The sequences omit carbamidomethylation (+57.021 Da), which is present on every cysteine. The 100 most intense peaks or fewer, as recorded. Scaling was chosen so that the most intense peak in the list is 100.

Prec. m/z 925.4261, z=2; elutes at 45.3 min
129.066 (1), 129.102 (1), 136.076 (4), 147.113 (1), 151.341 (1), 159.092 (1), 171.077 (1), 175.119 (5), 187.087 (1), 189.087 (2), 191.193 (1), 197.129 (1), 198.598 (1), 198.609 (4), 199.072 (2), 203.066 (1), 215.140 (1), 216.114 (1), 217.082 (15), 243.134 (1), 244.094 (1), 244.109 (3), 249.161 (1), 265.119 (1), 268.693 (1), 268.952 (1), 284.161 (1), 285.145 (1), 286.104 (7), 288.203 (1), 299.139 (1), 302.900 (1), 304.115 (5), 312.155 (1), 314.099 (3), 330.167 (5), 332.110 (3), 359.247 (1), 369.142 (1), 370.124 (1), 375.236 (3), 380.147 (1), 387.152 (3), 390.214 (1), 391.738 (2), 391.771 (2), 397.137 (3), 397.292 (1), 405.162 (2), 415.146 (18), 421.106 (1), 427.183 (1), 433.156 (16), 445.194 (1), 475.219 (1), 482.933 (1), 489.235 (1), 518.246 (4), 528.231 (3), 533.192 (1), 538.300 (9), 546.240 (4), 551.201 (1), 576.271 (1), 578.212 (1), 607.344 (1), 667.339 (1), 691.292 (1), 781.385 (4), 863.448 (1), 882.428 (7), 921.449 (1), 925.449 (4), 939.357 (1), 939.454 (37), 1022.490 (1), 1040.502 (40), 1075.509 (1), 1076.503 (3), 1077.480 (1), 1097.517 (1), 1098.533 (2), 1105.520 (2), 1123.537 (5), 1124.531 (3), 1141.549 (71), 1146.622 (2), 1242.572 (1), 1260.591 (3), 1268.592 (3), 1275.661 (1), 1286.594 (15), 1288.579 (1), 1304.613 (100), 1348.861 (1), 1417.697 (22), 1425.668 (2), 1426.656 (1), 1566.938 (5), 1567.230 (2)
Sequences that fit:
  TDSEIYTTGTNEYSIR, 99%
Mods: none | Error: -0.1 ppm | Explained intensity: 84% | Bonds covered: 14 of 15 | Observed mass: 1848.838 Da
Fragment ions: y1 = 175.119, y2 = 288.203, y3 = 375.236, y4 = 538.300, y5 = 667.339, y6 = 781.385, y7 = 882.428, y8 = 939.454, y9 = 1040.502, y10 = 1141.549, y11 = 1304.613, y12 = 1417.697, b2 = 217.082, b3 = 304.115, b4 = 433.156, b5 = 546.240, y8-H2O = 921.449, y9-H2O = 1022.490, y10-H2O = 1123.537, y11-H2O = 1286.594, b2-H2O = 199.072, b3-H2O = 286.104, b4-H2O = 415.146, b5-H2O = 528.231, b6-H2O = 691.292, a2 = 189.087, a4 = 405.162, a5 = 518.246, DS internal = 203.066, EI-CO internal = 215.140, EI internal = 243.134, NE internal = 244.094, YT internal = 265.119, SEI-H2O internal = 312.155, DSE-H2O internal = 314.099, SEI internal = 330.167, DSE internal = 332.110, EYS internal = 380.147, DSEI internal = 445.194, Imm-Y = 136.076, y10-H2O iso1 = 1124.531

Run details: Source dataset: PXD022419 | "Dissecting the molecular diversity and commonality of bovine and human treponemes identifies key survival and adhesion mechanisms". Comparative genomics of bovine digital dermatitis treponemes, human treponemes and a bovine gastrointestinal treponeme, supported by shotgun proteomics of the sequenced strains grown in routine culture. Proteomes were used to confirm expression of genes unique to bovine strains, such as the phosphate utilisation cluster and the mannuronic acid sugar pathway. Sample details: organism: Treponema phagedenis; material: cell pellet. Proteins were cut into peptides with trypsin. Spectra were acquired on Q Exactive.